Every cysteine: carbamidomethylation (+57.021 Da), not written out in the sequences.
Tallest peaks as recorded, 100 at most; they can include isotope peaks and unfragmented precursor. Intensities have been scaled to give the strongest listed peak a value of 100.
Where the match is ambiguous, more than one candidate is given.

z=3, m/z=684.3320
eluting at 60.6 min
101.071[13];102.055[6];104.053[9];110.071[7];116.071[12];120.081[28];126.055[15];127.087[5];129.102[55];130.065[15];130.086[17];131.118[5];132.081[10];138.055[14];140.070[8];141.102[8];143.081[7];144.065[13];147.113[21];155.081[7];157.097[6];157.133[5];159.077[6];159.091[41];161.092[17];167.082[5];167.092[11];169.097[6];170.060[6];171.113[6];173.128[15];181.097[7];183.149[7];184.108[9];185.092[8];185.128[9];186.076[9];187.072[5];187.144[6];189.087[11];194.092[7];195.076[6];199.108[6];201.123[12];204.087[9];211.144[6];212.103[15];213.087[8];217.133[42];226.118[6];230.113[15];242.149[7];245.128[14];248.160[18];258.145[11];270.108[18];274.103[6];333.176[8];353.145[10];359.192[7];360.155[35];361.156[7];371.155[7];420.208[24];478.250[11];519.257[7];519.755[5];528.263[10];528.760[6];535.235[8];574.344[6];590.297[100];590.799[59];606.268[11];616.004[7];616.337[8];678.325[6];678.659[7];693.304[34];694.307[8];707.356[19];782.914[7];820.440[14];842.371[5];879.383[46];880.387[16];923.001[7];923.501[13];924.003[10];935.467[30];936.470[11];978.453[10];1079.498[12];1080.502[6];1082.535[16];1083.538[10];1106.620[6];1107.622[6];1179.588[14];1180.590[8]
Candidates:
1. QTMKPGDTITVWSADSGEK | secure
Formula: C87H139N23O32S
Share of listed intensity explained: 36%
Bonds covered: 11 of 18
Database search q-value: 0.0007
Species: Brugia malayi
Precursor neutral mass: 2049.974 Da
Marked peaks:
| m/z | ion |
|---|---|
| 101.071 | a1 |
| 102.055 | E immonium |
| 104.053 | M immonium |
| 129.102 | y1-18 |
| 130.086 | y1-17 |
| 147.113 | y1 |
| 159.091 | W immonium |
| 167.092 | y3^2 |
| 212.103 | b2-18 |
| 213.087 | b2-17 |
| 230.113 | b2 |
| 245.128 | b4^2 |
| 258.145 | y2-18 |
| 270.108 | internal-PGD |
| 274.103 | internal-GDT |
| 333.176 | y3 |
| 371.155 | internal-PGDT |
| 420.208 | y4 |
| 528.263 | b10-18^2 |
| 528.760 | b10-18^2 M+1 |
| 535.235 | y5 |
| 606.268 | y6 |
| 678.325 | precursor-18^3 |
| 678.659 | precursor-18^3 M+1 |
| 693.304 | y7 |
| 694.307 | y7 M+1 |
| 842.371 | b8-17 |
| 879.383 | y8 |
| 880.387 | y8 M+1 |
| 978.453 | y9 |
| 1079.498 | y10 |
| 1080.502 | y10 M+1 |

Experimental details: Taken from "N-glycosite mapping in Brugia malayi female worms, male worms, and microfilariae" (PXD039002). The sample analysed here came from Brugia malayi. Recorded for this sample: material: microfilariae; time: microfilariae; treatment: PNGase F deglycosylation in 18O water; extract: total tryptic peptides (no enrichment). Cleaved with trypsin. Spectra were acquired by HCD fragmentation; the instrument was Q Exactive.